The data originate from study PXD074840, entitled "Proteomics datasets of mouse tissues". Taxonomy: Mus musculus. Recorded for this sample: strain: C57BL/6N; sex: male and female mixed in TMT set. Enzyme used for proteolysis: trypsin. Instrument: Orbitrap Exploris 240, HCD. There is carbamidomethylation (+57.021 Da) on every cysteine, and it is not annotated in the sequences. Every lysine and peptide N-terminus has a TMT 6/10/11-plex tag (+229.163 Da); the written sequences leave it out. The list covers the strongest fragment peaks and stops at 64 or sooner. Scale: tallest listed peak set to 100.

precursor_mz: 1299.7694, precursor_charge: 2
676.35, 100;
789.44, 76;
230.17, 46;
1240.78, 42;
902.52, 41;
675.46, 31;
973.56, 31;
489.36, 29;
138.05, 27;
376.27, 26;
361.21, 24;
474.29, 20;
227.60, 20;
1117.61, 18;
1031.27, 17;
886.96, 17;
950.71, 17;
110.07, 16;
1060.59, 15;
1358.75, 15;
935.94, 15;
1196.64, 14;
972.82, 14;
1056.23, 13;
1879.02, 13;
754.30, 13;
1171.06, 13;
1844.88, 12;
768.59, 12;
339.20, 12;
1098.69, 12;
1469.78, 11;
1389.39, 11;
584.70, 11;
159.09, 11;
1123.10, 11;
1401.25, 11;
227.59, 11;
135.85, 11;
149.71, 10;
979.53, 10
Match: MISDLIASGIQPLQNLSVLK
Certainty: 0.99
Modified residues: only the fixed ones | Calculated monoisotopic mass: 2597.5232 Da | Bonds covered: 12 of 19 | Protein: Maleylacetoacetate isomerase (Gstz1, Q9WVL0) | Location: 101-120 | Protein's organism: Mus musculus | Neutral mass: 2597.524 Da
Matched peaks:
676.35, 100 b4;
789.44, 76 b5;
230.17, 46 whole tag;
1240.78, 42 y9;
902.52, 41 b6;
675.46, 31 y4;
973.56, 31 b7;
489.36, 29 y2;
138.05, 27 ?;
376.27, 26 y1;
361.21, 24 b1;
474.29, 20 b2;
227.60, 20 ?;
1117.61, 18 b9;
1031.27, 17 ?;
886.96, 17 ?;
950.71, 17 ?;
110.07, 16 ?;
1060.59, 15 b8;
1358.75, 15 b11;
935.94, 15 ?;
1196.64, 14 ?;
972.82, 14 ?;
1056.23, 13 ?;
1879.02, 13 ?;
754.30, 13 ?;
1171.06, 13 ?;
1844.88, 12 ?;
768.59, 12 ?;
339.20, 12 int. IQP;
1098.69, 12 ?;
1469.78, 11 ?;
1389.39, 11 ?;
584.70, 11 ?;
159.09, 11 ?;
1123.10, 11 ?;
1401.25, 11 ?;
227.59, 11 ?;
135.85, 11 ?;
149.71, 10 ?;
979.53, 10 ?